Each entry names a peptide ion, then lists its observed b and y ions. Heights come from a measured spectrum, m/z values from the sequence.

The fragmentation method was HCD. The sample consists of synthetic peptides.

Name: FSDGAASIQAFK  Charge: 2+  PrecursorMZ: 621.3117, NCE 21
-----
764.43 / 100% <y7>
1007.52 / 81% <y10>
693.39 / 62% <y6>
235.11 / 59% <b2>
478.19 / 36% <b5>
892.49 / 36% <y9>
350.13 / 22% <b3>
1094.55 / 22% <y11>
549.23 / 21% <b6>
835.47 / 19% <y8>
493.28 / 18% <y4>
365.22 / 17% <y3>
606.36 / 17% <y5>
147.11 / 14% <y1>
294.18 / 14% <y2>
547.78 / 12% <y11(2+)>
407.16 / 10% <b4>
1095.51 / 10% <b11>
504.26 / 9% <y10(2+)>
636.26 / 5% <b7>
877.41 / 5% <b9>
948.44 / 5% <b10>
749.35 / 4% <b8>
-----

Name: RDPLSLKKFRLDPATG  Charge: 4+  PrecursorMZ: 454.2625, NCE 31
-----
546.65 / 100% <b14(3+)>
490.62 / 75% <b12(3+)>
522.98 / 47% <b13(3+)>
177.09 / 25% <y2>
272.14 / 21% <b2>
580.34 / 16% <b15(3+)>
735.43 / 15% <b12(2+)>
369.19 / 13% <b3>
569.30 / 12% <b5>
682.39 / 12% <b6>
819.48 / 10% <b14(2+)>
482.27 / 7% <b4>
543.33 / 4% <b9(2+)>
810.48 / 4% <b7>
783.96 / 3% <b13(2+)>
452.28 / 2% <b11(3+)>
469.79 / 2% <b8(2+)>
553.31 / 2% <y15(3+)>
829.47 / 2% <y15(2+)>
285.16 / 1% <b5(2+)>
405.75 / 1% <b7(2+)>
-----

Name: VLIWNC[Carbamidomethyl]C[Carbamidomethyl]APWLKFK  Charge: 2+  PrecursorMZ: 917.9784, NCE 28
-----
811.90 / 100% <y12(2+)>
213.16 / 75% <b2>
755.36 / 75% <y11(2+)>
1323.63 / 75% <y10>
294.18 / 50% <y2>
1209.59 / 50% <y9>
1509.71 / 50% <y11>
326.24 / 25% <b3>
818.49 / 25% <y6>
868.44 / 25% <y13(2+)>
-----

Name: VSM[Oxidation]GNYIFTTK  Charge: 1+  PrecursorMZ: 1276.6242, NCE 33
-----
496.28 / 100% <y4>
609.36 / 49% <y5>
505.21 / 44% <b5>
668.27 / 40% <b6>
349.21 / 36% <y3>
248.16 / 35% <y2>
781.35 / 18% <b7>
772.42 / 16% <y6>
147.11 / 13% <y1>
943.49 / 12% <y8>
-----

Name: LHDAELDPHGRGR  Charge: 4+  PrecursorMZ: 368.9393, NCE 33
-----
340.19 / 100% <y6(2+)>
291.66 / 50% <y5(2+)>
227.13 / 20% <y6(3+)>
251.15 / 19% <b2>
366.18 / 17% <b3>
566.26 / 17% <b5>
175.12 / 15% <y1>
437.21 / 10% <b4>
223.14 / 8% <y4(2+)>
397.70 / 5% <y7(2+)>
445.26 / 5% <y4>
194.78 / 3% <y5(3+)>
454.25 / 3% <y8(2+)>
679.34 / 3% <b6>
130.09 / 2% <y3(3+)>
232.14 / 2% <y2>
518.77 / 1% <y9(2+)>
-----

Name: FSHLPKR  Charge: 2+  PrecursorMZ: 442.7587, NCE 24
-----
325.71 / 100% <y5(2+)>
400.27 / 50% <y3>
369.22 / 40% <y6(2+)>
513.35 / 32% <y4>
372.17 / 21% <b3>
175.12 / 16% <y1>
485.25 / 14% <b4>
650.41 / 13% <y5>
235.11 / 4% <b2>
-----